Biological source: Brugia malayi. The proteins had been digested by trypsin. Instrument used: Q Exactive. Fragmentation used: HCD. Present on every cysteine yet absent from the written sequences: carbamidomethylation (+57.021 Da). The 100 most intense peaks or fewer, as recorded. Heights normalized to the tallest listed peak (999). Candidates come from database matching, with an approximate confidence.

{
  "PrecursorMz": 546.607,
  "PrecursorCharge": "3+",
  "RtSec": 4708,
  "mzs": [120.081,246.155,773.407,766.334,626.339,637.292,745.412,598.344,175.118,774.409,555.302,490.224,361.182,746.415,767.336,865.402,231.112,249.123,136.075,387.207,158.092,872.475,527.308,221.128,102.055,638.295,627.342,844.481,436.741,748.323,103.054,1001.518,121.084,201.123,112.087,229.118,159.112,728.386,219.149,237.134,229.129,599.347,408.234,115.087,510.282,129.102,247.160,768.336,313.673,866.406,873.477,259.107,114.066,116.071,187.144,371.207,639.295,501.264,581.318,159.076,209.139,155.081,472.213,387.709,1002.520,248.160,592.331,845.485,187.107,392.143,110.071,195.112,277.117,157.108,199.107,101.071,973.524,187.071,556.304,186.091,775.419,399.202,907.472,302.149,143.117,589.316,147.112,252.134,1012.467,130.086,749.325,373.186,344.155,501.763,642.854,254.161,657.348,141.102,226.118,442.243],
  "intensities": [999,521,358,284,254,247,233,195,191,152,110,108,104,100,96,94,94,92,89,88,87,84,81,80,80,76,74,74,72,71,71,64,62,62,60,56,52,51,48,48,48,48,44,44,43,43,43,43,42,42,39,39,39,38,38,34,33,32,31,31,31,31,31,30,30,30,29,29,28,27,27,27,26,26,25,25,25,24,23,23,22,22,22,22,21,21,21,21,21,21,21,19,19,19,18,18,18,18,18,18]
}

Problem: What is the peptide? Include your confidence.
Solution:
1. RPPGFAFVEFEDAR (firm)

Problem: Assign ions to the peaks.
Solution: 120.081 is imm F; 246.155 is y2; 773.407 is b7; 766.334 is y6; 626.339 is b6; 637.292 is y5; 745.412 is a7; 598.344 is a6; 175.118 is y1; 774.409 is b7 M+1; 555.302 is b5; 490.224 is y4; 361.182 is y3; 746.415 is a7 M+1; 767.336 is y6 M+1; 865.402 is y7; 249.123 is internal EF-28; 387.207 is b7(2+); 158.092 is y1-17; 872.475 is b8; 527.308 is a5; 102.055 is imm E; 638.295 is y5 M+1; 627.342 is b6 M+1; 844.481 is a8; 436.741 is b8(2+); 748.323 is y6-18; 1001.518 is b9; 121.084 is imm F M+1; 201.123 is internal VE-28; 112.087 is imm R-17; 229.118 is internal VE; 237.134 is b2-17; 229.129 is y2-17; 599.347 is a6 M+1; 408.234 is b4; 247.160 is y2 M+1; 768.336 is y6 M+2; 313.673 is b6(2+); 866.406 is y7 M+1; 873.477 is b8 M+1; 259.107 is internal EF-18; 639.295 is y5 M+2; 501.264 is b9(2+); 159.076 is internal DA-28; 155.081 is internal PG; 472.213 is y4-18; 387.709 is b7(2+) M+1; 1002.520 is b9 M+1; 845.485 is a8 M+1; 392.143 is internal FED; 195.112 is internal PP; 277.117 is internal EF; 157.108 is y1-18; 973.524 is a9; 187.071 is internal DA; 556.304 is b5 M+1; 775.419 is b7 M+2; 399.202 is internal PPGF; 302.149 is internal PGF; 252.134 is internal PPG; 1012.467 is y8; 749.325 is y6-18 M+1; 373.186 is internal PGFA; 344.155 is y3-17; 501.763 is b9(2+) M+1; 254.161 is b2

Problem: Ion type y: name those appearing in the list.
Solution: y1, y2, y3, y4, y5, y6, y7 and y8.

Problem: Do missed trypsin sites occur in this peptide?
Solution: There are none.